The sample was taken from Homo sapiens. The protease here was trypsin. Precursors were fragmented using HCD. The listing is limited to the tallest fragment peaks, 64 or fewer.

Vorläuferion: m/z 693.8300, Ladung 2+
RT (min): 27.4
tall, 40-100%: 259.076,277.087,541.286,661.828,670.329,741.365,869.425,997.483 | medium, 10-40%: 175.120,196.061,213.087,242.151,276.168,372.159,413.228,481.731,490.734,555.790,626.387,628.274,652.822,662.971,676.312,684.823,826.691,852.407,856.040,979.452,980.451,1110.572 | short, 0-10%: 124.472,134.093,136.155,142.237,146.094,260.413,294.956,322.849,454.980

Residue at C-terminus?
The residue is arginine (R).

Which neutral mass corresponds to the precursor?
Neutral mass = 2 × (m/z − 1.00728) = 1385.645 Da.

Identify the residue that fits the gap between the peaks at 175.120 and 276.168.
They sit 101.048 apart, and that matches threonine (T) (residue mass 101.048).

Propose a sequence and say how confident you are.
  EM[Oxidation]IQQAEQHTR, firm

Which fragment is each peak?
y1 175.120
y2 276.168
y3 413.228
y4 541.286
y5 670.329
y6 741.365
y7 869.425
y8 997.483
y9 1110.572
y9 2+ 555.790
b2 277.087
y7-NH3 852.407
y8-NH3 980.451
y8-NH3 2+ 490.734
b2-CH4SO 213.087
b2-H2O 259.076
b3-H2O 372.159
b5-H2O 628.274
precursor-CH4SO 2+ 661.828
precursor-H2O 2+ 684.823
int. IQ 242.151